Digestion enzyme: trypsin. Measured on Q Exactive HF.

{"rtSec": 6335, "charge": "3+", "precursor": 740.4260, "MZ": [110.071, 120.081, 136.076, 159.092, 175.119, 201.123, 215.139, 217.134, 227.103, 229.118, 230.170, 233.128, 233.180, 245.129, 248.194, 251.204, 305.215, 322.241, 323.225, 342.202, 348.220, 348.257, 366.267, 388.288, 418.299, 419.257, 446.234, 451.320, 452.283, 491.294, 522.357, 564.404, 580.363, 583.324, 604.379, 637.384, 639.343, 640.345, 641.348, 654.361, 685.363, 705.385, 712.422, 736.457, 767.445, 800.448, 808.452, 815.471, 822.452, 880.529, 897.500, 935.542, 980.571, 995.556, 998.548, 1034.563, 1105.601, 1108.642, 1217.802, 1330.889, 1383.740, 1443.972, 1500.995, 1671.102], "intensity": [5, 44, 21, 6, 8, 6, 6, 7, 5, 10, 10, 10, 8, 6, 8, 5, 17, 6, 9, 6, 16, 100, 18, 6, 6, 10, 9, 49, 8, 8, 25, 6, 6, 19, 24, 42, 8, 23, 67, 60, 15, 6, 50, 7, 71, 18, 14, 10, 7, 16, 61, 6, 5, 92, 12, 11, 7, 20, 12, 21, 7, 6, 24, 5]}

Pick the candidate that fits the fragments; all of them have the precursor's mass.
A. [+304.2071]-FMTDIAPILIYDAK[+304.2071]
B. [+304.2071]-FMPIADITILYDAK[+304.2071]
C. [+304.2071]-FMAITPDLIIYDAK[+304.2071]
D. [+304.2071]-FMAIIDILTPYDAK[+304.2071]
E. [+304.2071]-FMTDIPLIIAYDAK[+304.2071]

D
Looking at matched b and y ions, we get 6 for A, 6 for B, 8 for C, 13 for D and 6 for E.

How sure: very high, 99%
Identified fragments:
ion	m/z
imm F	120.081
imm Y	136.076
int ID-CO	201.123
int LT	215.139
int ID	229.118
intact tag	305.215
int IID	342.202
y1	451.320
b1	452.283
y2	522.357
b2	583.324
y3	637.384
b3	654.361
b4	767.445
y4	800.448
b5	880.529
y5	897.500
b6	995.556
y6	998.548
b7	1108.642